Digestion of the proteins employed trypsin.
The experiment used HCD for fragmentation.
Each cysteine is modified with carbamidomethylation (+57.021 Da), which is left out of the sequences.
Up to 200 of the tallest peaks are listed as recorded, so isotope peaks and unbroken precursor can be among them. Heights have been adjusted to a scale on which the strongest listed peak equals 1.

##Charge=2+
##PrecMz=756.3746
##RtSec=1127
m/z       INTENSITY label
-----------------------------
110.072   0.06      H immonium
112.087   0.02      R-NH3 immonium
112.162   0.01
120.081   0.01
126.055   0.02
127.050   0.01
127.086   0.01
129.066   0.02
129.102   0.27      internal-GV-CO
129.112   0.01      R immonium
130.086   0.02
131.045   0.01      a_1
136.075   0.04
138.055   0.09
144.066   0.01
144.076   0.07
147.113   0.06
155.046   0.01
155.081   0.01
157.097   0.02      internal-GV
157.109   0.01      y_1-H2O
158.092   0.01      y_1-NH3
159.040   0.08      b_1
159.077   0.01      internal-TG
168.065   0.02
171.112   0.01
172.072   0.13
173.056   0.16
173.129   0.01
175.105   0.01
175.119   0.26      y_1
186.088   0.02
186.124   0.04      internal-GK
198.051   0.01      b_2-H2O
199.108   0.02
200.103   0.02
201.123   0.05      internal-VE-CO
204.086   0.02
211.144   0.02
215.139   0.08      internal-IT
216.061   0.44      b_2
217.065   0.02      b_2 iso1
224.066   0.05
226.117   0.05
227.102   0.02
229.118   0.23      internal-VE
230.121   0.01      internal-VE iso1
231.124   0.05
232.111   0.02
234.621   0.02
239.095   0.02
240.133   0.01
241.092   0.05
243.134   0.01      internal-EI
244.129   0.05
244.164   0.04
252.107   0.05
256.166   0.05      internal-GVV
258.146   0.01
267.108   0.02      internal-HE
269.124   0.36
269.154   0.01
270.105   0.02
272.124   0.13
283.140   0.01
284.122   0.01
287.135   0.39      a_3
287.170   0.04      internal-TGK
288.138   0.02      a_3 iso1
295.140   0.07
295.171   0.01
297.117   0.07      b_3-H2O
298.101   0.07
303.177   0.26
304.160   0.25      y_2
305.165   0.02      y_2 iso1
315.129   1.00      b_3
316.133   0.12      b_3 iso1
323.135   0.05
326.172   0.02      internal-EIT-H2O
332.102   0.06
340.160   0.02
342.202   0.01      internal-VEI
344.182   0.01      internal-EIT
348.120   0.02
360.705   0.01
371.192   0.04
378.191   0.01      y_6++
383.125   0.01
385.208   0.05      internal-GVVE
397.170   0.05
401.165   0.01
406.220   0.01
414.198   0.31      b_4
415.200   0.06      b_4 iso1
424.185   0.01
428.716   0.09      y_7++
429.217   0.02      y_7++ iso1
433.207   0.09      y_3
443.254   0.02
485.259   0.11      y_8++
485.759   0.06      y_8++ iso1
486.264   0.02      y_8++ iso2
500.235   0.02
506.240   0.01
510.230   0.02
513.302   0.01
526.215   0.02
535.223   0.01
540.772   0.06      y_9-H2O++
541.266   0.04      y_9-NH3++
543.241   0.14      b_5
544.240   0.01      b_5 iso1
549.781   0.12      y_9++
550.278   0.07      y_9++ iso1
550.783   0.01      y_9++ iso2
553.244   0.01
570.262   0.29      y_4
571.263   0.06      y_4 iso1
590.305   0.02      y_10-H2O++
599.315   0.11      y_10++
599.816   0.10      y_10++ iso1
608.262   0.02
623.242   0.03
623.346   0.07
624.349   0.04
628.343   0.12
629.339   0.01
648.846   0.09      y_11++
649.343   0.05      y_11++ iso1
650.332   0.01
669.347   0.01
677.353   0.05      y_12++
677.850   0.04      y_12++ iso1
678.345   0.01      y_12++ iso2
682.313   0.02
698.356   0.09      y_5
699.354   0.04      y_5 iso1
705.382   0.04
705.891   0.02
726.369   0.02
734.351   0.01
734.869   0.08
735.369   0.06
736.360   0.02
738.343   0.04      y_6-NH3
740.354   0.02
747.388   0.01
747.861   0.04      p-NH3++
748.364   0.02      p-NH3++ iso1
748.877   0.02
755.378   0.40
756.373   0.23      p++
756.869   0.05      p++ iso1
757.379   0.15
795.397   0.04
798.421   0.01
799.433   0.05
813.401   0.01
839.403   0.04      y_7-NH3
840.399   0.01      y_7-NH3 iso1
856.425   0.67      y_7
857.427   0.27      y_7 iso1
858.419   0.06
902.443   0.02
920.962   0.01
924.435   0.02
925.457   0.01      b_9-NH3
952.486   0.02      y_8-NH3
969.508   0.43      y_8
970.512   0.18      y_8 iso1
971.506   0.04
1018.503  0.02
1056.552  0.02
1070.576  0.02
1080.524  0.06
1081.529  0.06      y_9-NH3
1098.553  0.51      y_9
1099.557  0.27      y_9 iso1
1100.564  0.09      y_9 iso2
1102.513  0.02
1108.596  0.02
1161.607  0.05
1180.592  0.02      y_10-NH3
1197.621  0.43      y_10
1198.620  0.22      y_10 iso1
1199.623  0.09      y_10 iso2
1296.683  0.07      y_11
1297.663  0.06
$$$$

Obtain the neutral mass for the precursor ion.
1510.735 Da, i.e. (m/z − 1.00728) × 2.

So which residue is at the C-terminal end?
That is arginine (R).

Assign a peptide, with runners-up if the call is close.
[+43.0058]-DGVVEITGKHEER
Assignment confidence: 99%

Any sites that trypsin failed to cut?
1 found, after K9.

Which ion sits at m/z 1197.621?
The ion at m/z 1197.621 is y_10, corresponding to the last 10 residues (VEITGKHEER), charge 1+.

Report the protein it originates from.
Heat shock protein beta-1 (HSPB1, P04792), residues 115 to 127.